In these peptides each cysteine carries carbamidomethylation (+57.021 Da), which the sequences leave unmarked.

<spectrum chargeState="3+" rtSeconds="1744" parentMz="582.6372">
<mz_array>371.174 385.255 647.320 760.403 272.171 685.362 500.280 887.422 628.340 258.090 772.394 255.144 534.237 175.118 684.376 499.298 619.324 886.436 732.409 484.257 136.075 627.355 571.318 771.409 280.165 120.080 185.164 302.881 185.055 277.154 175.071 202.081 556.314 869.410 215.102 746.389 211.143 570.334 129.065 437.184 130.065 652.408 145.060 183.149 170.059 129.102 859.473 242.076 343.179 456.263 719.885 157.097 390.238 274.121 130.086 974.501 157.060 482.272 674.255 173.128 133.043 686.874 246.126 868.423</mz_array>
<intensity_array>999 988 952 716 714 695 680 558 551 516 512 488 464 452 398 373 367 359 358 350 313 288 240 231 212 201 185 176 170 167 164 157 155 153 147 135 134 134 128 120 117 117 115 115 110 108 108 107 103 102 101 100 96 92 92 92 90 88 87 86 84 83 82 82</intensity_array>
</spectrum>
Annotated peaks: y1 (175.118), y2 (272.171), y3 (385.255), y4 (499.298), y5 (570.334), y6 (627.355), y7 (684.376), y8 (771.409), y9 (886.436), b2 (211.143), b3 (371.174), b4 (484.257), b5 (647.320), b6 (760.403), b7 (859.473), b8 (974.501), y2-NH3 (255.144), y4-NH3 (482.272), y5-NH3 2+ (277.154), y9-H2O (868.423), y9-NH3 (869.410), a2 (183.149), a3 (343.179), a4 (456.263), a5 (619.324), a6 (732.409), internal GA (129.065), internal SG (145.060), internal SGG (202.081), internal VD (215.102), internal CI-CO (246.126), internal PC (258.090), internal CI (274.121), internal IYL (390.238), internal CIY (437.184), internal PCIY (534.237), internal PCIYLV (746.389), immonium C(cam) (133.043), immonium Y (136.075)
Possible identities:
* LPCIYLVDSGGANLPR picked at isotope +1 (likely, 70%)
* LPCIYLVDSGGAN(+0.98)LPR (long shot, 15%)
Either deamidation, or the instrument picked a heavier isotope.
Protein: Methylcrotonoyl-CoA carboxylase beta chain, mitochondrial (Mccc2, Q3ULD5)
Protein positions: 165-180
Taxon: Mus musculus
Neutral mass: 1744.890 Da (M+1 peak)

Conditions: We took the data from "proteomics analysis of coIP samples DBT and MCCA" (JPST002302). Sample: Mus musculus. Conditions of this sample: treatment: anti-MCCA antibody pull-down. Digested with trypsin. The mass spectrometer used was Q Exactive, with HCD as the fragmentation method.